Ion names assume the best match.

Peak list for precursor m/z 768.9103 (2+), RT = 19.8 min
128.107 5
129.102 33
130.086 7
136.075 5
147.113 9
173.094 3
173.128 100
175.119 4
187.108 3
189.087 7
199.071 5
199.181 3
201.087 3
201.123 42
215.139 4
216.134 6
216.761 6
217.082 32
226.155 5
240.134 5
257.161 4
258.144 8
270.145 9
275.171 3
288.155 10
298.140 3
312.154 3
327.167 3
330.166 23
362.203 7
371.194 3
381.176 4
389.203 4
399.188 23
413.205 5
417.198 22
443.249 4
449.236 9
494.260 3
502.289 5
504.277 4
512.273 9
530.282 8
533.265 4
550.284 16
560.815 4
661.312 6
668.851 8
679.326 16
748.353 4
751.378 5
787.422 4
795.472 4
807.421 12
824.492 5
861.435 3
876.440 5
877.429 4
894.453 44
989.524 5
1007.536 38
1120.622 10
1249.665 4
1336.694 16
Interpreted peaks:
147.113 → y1
275.171 → y2
362.203 → y3
449.236 → y4
550.284 → y5
679.326 → y6
807.421 → y7
894.453 → y8
1007.536 → y9
504.277 → y9^2
1120.622 → y10
560.815 → y10^2
1249.665 → y11
1336.694 → y12
668.851 → y12^2
201.123 → b2
288.155 → b3
417.198 → b4
530.282 → b5
129.102 → y1-18
130.086 → y1-17
257.161 → y2-18
258.144 → y2-17
661.312 → y6-18
876.440 → y8-18
877.429 → y8-17
989.524 → y9-18
270.145 → b3-18
399.188 → b4-18
512.273 → b5-18
173.128 → a2
389.203 → a4
502.289 → a5
187.108 → internal VS
189.087 → internal TS
199.071 → internal SE-18
216.134 → internal SK
217.082 → internal SE
312.154 → internal SEI-18
330.166 → internal SEI
443.249 → internal SEII
Likeliest peptide: TVSEIISKETSSQK
ID confidence: confident
Molecular formula: C64H113N17O26; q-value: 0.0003; Residues the ladder does not order: T1-V2

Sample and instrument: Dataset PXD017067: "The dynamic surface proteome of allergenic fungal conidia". Recorded for this sample: organism: Alternaria alternata; material: resting conidia. Digestion of the proteins employed trypsin. The measurements were made on Q Exactive.